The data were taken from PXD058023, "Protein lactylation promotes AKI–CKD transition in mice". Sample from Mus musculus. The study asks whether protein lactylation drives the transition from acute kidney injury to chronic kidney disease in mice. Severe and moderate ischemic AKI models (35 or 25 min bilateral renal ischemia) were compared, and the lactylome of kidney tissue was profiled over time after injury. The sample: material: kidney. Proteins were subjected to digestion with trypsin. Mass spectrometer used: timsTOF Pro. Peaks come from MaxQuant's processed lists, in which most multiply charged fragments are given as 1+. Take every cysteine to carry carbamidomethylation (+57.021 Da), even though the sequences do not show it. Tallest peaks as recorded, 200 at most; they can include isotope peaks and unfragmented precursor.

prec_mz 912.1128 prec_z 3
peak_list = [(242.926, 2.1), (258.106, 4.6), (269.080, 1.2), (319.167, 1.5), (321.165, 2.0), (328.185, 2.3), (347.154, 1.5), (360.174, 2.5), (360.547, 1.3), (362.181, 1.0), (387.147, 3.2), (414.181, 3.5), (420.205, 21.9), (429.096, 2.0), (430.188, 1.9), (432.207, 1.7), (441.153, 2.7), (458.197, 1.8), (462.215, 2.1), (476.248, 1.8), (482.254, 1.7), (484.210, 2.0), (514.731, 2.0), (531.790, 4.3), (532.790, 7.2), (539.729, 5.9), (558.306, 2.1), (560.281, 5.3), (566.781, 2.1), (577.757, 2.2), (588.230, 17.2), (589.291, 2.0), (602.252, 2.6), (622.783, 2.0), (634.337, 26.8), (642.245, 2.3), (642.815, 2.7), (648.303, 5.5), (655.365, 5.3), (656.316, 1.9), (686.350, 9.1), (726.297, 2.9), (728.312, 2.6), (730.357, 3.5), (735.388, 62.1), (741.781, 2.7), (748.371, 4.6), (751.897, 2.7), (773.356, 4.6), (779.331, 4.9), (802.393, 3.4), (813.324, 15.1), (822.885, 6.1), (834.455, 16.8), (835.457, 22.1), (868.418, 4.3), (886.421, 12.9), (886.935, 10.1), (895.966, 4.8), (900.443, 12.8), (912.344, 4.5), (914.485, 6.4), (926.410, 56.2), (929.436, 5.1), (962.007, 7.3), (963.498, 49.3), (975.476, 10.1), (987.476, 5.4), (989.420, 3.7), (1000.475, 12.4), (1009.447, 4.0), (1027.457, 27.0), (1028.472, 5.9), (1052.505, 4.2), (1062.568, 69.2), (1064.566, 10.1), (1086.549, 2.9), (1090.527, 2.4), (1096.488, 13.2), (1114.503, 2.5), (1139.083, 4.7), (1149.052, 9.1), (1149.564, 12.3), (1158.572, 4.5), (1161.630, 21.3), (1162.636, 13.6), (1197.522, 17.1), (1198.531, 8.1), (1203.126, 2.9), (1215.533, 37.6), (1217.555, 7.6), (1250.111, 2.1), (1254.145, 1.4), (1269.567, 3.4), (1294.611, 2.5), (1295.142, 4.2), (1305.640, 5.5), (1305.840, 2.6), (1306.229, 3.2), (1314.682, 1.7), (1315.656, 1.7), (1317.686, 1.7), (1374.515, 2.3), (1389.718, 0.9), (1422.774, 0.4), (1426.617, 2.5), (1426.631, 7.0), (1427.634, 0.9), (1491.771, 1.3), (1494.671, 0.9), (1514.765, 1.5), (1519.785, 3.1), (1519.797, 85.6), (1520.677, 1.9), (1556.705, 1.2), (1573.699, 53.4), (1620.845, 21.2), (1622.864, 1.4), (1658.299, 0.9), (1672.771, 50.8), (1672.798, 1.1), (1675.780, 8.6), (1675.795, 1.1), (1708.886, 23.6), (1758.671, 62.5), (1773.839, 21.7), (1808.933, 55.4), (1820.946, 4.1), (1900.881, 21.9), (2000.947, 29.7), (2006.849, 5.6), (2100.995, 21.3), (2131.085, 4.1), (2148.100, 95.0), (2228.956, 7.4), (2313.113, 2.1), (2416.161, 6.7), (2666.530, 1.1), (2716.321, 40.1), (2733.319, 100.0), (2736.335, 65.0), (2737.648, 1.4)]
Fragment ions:
ion	m/z
int. EQ	258.106
int. VVE	328.185
y_4	420.205
y_8++	482.254
y_9++	531.790
y_5	634.337
int. PNFVVE	686.350
y_6	735.388
y_13-NH3++	751.897
b_7	813.324
y_7	834.455
y_16-H2O++	895.966
b_8	926.410
y_8	963.498
b_9-H2O	1009.447
b_9	1027.457
y_9	1062.568
b_10-H2O	1096.488
y_20++	1139.083
b_20-H2O++	1149.052
y_10	1161.630
y_10 iso1	1162.636
b_11-H2O	1197.522
b_11-H2O iso1	1198.531
b_11	1215.533
b_23++	1294.611
b_13	1426.631
b_13 iso1	1427.634
y_13	1519.797
b_14	1573.699
y_14	1620.845
b_15	1672.771
y_16	1808.933
b_17	1900.881
b_19	2100.995
y_19-NH3	2131.085
y_19	2148.100
b_21	2416.161
First choice: AEEQEPELTSTPNFVVEVTK[hydroxyisobutyryl]TDGK
Confidence: high
Calculated monoisotopic mass: 2733.3233 Da | Mass error: -2.4 ppm | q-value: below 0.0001 | Protein match: Complement component 1 Q subcomponent-binding protein, mitochondrial (C1qbp, Q8R5L1) | Taxon: Mus musculus | Precursor neutral mass: 2733.317 Da | Order taken from the database: A1-Q4, P6-E7, P12-N13, D22-G23